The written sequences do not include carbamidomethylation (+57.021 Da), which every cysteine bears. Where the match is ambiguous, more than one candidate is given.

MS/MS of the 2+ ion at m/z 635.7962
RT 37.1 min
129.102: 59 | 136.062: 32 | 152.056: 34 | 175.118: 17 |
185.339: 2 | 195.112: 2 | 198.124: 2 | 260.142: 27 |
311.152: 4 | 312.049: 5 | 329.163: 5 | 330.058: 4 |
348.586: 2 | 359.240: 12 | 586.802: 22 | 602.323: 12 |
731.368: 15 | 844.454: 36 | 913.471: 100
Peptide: MKS[Phospho]LEQDALR (almost certain)
PTMs: phosphorylation on S3 | Formula: C49H88N15O20PS | Theoretical neutral mass: 1269.5788 Da | Mass error: -0.8 ppm | Protein: Protein scribble homolog (SCRIB, Q14160) | Location: 1506-1515 | Organism: Homo sapiens | Measured neutral mass: 1269.578 Da
Matched peaks:
913.471: y8-H3PO4
844.454: y7
260.142: b2
586.802: prec-H3PO4++
175.118: y1
731.368: y6
359.240: y3
602.323: y5
329.163: b3-H3PO4

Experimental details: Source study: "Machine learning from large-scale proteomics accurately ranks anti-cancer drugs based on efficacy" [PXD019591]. Biological source: Homo sapiens. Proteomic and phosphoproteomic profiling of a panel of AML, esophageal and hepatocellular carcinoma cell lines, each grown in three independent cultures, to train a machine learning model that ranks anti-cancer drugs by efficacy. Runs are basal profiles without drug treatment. Proteins were digested with trypsin. MS instrument: Q Exactive Plus.